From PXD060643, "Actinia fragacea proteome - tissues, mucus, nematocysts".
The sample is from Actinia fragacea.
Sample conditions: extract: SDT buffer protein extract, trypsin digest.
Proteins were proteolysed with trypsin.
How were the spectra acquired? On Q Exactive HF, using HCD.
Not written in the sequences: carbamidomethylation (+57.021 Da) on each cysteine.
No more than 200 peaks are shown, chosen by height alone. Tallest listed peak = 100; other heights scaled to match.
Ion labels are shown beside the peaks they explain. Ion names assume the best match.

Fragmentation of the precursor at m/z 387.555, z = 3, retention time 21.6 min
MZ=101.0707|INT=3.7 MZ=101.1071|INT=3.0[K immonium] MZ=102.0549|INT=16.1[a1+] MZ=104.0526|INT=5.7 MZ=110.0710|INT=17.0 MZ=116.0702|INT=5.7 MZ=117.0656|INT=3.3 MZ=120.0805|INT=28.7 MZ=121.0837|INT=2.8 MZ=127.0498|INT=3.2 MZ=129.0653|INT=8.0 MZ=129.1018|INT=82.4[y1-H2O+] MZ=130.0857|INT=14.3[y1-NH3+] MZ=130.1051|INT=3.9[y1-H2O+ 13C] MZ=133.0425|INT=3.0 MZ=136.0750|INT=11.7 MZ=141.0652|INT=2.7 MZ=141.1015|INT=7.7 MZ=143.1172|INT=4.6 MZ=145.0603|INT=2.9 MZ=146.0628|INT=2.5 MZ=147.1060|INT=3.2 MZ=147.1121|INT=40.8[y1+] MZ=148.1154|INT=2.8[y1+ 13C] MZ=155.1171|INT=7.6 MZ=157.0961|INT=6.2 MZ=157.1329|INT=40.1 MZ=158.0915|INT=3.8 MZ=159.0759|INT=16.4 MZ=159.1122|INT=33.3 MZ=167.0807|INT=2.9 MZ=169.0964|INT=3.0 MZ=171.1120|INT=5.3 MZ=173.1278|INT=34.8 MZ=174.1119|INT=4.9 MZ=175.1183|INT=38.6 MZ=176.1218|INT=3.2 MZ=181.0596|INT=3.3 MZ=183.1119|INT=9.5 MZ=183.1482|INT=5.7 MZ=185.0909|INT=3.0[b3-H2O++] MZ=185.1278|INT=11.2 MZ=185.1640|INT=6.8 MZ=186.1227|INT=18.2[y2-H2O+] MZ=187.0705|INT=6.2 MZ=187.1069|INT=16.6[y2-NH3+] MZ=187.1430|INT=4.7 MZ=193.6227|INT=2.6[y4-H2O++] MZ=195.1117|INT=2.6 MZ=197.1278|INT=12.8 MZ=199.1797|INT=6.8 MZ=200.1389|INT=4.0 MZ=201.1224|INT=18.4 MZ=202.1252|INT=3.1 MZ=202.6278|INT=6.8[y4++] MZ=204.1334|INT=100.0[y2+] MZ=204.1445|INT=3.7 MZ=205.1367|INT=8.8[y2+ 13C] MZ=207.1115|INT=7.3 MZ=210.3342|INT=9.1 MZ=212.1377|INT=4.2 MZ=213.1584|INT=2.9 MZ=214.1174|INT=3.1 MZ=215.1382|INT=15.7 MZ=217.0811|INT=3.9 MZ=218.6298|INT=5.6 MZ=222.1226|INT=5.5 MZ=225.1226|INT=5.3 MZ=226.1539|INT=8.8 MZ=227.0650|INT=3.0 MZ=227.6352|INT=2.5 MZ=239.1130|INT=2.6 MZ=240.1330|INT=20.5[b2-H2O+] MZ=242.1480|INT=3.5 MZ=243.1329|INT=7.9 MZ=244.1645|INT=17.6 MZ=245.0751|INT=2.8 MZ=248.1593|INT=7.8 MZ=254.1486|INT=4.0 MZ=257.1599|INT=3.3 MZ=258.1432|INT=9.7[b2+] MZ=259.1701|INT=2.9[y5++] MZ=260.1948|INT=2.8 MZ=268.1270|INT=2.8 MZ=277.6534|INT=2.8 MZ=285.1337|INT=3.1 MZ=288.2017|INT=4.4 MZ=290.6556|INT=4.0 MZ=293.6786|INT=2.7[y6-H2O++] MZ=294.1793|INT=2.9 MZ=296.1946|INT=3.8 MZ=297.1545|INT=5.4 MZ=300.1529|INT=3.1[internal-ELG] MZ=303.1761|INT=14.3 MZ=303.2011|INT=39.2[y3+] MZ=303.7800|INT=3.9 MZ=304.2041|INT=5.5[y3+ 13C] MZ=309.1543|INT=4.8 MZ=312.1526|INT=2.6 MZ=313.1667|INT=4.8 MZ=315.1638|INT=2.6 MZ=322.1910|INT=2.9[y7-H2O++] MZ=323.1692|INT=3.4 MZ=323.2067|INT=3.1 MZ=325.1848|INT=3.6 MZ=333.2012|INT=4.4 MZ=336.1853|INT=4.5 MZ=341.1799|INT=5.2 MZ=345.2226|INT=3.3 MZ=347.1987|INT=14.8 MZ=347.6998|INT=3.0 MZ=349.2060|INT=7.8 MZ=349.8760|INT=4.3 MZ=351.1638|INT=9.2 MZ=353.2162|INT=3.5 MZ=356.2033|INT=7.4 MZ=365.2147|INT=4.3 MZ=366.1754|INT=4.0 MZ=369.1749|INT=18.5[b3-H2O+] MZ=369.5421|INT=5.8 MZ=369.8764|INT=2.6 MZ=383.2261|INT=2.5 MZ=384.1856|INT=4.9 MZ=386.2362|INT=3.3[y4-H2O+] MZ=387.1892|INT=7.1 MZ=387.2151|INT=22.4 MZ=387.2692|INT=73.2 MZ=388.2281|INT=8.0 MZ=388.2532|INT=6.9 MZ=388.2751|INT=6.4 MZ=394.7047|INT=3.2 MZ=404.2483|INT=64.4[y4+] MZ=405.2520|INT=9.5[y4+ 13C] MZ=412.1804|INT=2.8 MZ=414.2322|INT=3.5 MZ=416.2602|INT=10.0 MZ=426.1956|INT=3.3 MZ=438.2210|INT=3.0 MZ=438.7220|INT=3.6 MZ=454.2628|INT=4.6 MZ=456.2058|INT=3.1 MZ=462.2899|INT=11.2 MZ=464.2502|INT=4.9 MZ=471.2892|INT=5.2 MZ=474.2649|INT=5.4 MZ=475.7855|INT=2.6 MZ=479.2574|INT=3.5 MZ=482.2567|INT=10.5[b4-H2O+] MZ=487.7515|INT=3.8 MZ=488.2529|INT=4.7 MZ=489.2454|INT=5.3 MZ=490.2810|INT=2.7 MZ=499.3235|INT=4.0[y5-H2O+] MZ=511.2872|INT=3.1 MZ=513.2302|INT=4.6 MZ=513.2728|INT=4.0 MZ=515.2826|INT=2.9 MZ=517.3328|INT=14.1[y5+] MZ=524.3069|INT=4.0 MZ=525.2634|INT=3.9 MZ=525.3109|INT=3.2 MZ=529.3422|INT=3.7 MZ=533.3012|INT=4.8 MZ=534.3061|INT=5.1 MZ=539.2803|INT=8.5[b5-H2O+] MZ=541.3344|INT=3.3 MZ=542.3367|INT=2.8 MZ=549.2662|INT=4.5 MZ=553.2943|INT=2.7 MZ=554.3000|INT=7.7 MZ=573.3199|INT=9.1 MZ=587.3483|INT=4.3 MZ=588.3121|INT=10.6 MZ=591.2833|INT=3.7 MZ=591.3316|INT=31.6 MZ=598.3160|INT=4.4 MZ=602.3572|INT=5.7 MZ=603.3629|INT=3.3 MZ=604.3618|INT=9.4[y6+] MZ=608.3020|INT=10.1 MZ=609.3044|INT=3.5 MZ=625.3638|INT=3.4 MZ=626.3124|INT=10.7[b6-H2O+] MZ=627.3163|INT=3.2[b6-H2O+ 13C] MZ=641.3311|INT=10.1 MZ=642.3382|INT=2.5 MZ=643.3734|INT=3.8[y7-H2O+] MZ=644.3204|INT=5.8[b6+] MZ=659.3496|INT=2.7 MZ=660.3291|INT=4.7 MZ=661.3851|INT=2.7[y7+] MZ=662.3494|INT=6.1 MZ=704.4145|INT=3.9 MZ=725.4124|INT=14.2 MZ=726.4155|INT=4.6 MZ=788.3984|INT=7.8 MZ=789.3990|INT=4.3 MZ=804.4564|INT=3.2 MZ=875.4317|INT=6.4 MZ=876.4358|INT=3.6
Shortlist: {"EKELGSLTVGK": "almost certain, 99%"}
Calculated monoisotopic mass: 1159.6449 Da
Intensity explained: 33%
Bond coverage: 8 of 10
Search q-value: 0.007
Measured neutral mass: 1159.643 Da
Order not fixed by the main ion series: E1-K2, E3-L4